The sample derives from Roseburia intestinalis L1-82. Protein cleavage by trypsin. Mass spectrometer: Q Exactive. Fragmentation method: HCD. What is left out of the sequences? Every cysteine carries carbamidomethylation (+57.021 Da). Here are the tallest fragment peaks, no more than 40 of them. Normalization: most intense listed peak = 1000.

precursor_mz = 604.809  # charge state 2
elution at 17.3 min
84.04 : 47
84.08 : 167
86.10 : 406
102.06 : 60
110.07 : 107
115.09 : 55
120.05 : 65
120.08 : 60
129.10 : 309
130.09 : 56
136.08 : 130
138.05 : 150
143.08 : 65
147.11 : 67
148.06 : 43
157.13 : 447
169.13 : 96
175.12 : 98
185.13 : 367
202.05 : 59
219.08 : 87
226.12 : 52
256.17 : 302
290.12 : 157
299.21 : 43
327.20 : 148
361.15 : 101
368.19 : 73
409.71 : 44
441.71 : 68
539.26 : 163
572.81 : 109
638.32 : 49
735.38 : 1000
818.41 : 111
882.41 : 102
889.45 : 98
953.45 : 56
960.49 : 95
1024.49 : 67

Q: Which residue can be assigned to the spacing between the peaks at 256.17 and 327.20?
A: gap=71.03; residue=alanine (A); residue mass=71.04

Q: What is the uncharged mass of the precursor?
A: The value is 1207.603 Da, the product of (m/z − 1.00728) and 2.

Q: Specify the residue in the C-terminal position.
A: That is arginine (R).

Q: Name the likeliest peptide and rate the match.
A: AIAAM[+15.9949]PVGGSYR (confidence 99%)

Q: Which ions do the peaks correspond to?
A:
- 86.10: immonium L/I
- 115.09: internal-AA-CO
- 136.08: immonium Y
- 143.08: internal-AA
- 157.13: a2
- 175.12: y1
- 185.13: b2
- 219.08: internal-AM[+15.9949]
- 256.17: b3
- 290.12: internal-AAM[+15.9949]
- 299.21: a4
- 327.20: b4
- 368.19: y7 2+
- 409.71: y8-CH4SO 2+
- 441.71: y8 2+
- 539.26: y5
- 572.81: parent-CH4SO 2+
- 638.32: y6
- 735.38: y7
- 818.41: y8-CH4SO
- 882.41: y8
- 889.45: y9-CH4SO
- 953.45: y9
- 960.49: y10-CH4SO
- 1024.49: y10

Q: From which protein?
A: Glucose-1-phosphate adenylyltransferase (glgD, C7G8C4), residues 24 to 35.